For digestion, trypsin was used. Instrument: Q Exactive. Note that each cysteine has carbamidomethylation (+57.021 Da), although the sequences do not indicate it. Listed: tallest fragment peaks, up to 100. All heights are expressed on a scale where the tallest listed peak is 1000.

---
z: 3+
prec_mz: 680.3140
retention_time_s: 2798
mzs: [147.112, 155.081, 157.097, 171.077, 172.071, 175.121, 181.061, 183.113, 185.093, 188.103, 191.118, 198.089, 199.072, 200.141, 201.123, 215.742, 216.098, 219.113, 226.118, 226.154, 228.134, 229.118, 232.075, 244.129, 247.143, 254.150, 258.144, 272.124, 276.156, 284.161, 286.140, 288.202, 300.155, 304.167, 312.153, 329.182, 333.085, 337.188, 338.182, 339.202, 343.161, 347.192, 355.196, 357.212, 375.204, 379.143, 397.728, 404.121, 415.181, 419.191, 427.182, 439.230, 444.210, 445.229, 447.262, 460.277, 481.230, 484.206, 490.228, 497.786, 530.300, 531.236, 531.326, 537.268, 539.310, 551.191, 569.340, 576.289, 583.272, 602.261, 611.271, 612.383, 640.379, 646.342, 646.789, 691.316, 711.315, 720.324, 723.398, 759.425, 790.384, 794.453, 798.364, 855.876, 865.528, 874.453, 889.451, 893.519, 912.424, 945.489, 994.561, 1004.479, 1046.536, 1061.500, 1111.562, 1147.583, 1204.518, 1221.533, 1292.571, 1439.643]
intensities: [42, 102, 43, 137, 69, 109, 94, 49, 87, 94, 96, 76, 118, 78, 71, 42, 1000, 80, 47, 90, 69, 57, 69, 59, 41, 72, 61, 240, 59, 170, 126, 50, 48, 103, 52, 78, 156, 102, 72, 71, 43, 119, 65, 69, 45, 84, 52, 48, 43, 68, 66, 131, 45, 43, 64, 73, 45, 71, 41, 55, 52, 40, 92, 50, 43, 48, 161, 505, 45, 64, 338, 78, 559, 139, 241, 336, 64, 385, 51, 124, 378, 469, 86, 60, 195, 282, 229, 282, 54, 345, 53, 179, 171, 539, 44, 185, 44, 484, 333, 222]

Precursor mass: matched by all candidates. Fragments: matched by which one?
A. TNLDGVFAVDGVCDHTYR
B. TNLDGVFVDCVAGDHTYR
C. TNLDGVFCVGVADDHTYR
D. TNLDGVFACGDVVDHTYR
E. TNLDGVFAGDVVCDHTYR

Selected: D, TNLDGVFACGDVVDHTYR.

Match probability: 99%
Peak identities: {"b2": 216.10, "y9": 1061.50, "y4": 576.29, "y10": 1221.53, "y12^2": 720.32, "y6": 790.38, "y10^2": 611.27, "y5": 691.32, "y11": 1292.57, "y11^2": 646.79, "int(DGV)": 272.12, "y7": 889.45, "y12": 1439.64, "y8": 1004.48, "int(CGD)": 333.09, "y3": 439.23, "int(LDG)": 286.14, "b2-17": 199.07, "y1": 175.12, "int(GVF)": 304.17, "int(FA-28)": 191.12, "a2": 188.10, "y14^2": 798.36, "int(FAC)": 379.14, "int(FA)": 219.11, "int(NL-28)": 200.14, "b3": 329.18, "b2-18": 198.09, "y2": 338.18, "int(LD-28)": 201.12, "b5-17": 484.21, "int(NL)": 228.13, "int(AC)": 232.08, "int(DGVF)": 419.19, "b4-17": 427.18, "y12-18^2": 711.32, "y10-18^2": 602.26, "y15^2": 855.88, "int(LD)": 229.12, "y16^2": 912.42, "b3-17": 312.15, "int(ACGD)": 404.12, "b4": 444.21, "b6-17": 583.27, "int(GVFA)": 375.20, "y7^2": 445.23, "int(GV)": 157.10, "int(NLD)": 343.16, "int(VF)": 247.14}
Likely also present: LREAVAPGVTTADLDALAEK (3+), giving y1 147.11, y2 276.16, y3 347.19, y4 460.28, b5 569.34, b6 640.38, y6 646.34, y7 759.43, b8 794.45, y8 874.45, b9 893.52, y9 945.49, y10 1046.54, y11 1147.58